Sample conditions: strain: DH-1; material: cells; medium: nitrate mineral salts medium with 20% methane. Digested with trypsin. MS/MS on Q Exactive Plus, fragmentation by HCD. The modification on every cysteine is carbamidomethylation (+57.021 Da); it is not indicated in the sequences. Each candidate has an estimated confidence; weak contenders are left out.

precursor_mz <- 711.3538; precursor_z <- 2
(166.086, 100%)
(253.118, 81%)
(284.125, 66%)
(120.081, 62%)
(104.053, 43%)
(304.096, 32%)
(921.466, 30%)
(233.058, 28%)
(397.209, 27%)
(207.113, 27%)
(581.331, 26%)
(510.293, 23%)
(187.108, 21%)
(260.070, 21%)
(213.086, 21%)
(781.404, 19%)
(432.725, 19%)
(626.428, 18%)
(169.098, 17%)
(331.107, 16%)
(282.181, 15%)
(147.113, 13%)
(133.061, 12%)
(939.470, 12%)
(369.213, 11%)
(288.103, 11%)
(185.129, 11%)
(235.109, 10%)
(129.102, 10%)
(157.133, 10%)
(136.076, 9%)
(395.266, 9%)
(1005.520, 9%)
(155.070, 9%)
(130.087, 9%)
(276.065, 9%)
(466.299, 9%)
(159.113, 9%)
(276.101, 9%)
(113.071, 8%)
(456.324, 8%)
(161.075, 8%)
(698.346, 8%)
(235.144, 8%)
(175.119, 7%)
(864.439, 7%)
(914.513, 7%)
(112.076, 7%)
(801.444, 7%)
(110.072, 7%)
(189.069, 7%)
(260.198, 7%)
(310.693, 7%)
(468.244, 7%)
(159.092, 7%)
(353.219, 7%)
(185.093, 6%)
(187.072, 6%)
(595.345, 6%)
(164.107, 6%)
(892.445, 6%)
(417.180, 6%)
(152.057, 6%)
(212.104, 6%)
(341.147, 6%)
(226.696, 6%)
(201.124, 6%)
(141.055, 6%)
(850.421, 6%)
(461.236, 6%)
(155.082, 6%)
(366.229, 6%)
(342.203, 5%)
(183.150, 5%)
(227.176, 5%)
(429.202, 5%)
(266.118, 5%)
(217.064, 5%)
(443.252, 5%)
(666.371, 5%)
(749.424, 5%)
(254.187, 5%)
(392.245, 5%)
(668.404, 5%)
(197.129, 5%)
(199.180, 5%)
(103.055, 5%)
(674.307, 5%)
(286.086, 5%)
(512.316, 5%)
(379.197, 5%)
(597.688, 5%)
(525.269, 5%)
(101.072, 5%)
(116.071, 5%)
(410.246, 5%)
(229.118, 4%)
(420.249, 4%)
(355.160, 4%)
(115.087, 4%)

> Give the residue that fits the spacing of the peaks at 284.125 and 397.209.
They sit 113.084 apart, and that matches leucine or isoleucine (L/I) (residue mass 113.084).

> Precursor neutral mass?
Mass (neutral) 1420.693 Da, computed as (m/z − 1.00728) × 2.

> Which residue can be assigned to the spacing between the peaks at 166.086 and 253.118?
It works out to 87.032, which fits serine (S) (residue mass 87.032).

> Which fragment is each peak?
y1 +F (166.086), y2 +S (253.118), b2 +DP (213.086), b3 +A (284.125), b4 +I (397.209), b5 +L (510.293), b6 +A (581.331), b8 +EA (781.404), b10 +TG (939.470), y2-H2O (235.109), b4-H2O (379.197), b9-H2O (864.439), b10-H2O (921.466), a2 (185.093), a4 (369.213), int. AI-CO (157.133), int. VS-CO (159.113), int. GM-CO (161.075), int. PA (169.098), int. AI (185.129), int. VS (187.108), int. GM (189.069), int. IL-CO (199.180), int. IL (227.176), int. PAI (282.181), int. PAIL (395.266), int. PAILAE (595.345), imm. M (104.053), imm. F (120.081)

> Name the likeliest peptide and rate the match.
* DPAILAEATGMVSF [0.99]

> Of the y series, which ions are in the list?
y1 and y2.

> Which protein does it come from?
DNA-directed RNA polymerase subunit beta' (rpoC, A0ABY2CR41, Methylomonas methanica), residues 1148 to 1161; number of other genes with the same peptide: 1.

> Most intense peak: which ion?
The ion observed at m/z 166.086 is y1. It represents the last residue (F), charge 1+.

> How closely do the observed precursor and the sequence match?
The deviation from the calculated m/z of 711.3527 is +1.6 ppm.